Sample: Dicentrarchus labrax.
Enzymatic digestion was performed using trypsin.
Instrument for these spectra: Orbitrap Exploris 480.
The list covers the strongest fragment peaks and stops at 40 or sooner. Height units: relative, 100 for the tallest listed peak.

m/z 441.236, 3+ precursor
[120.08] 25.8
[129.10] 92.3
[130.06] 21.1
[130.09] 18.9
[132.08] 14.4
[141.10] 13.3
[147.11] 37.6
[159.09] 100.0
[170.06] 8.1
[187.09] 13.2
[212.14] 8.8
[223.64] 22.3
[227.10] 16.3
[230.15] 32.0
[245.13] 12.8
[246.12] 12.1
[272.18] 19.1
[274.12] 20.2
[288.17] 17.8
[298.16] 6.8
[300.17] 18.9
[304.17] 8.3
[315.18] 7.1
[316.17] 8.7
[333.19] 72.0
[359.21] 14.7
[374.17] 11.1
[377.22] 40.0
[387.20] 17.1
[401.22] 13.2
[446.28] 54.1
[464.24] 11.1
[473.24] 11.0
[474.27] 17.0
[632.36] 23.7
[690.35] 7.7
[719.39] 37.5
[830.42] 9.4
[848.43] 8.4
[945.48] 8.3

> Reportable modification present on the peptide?
Modifications to report: none.

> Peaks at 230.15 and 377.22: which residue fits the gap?
The two peaks differ by 147.07; this matches phenylalanine (F), residue mass 147.07.

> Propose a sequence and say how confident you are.
TKFPESWLWK - 0.99

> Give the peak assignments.
  147.11 y1
  333.19 y2
  446.28 y3
  223.64 y3²⁺
  632.36 y4
  719.39 y5
  848.43 y6
  945.48 y7
  473.24 y7²⁺
  230.15 b2
  377.22 b3
  474.27 b4
  690.35 b6
  129.10 y1-H2O
  130.09 y1-NH3
  315.18 y2-H2O
  316.17 y2-NH3
  830.42 y6-H2O
  464.24 y7-H2O²⁺
  212.14 b2-H2O
  359.21 b3-H2O
  227.10 int(PE)
  245.13 int(FP)
  246.12 int(SW-CO)
  272.18 int(WL-CO)
  274.12 int(SW)
  300.17 int(WL)
  374.17 int(FPE)
  387.20 int(SWL)
  120.08 immonium F
  159.09 immonium W

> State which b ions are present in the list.
b2, b3, b4 and b6.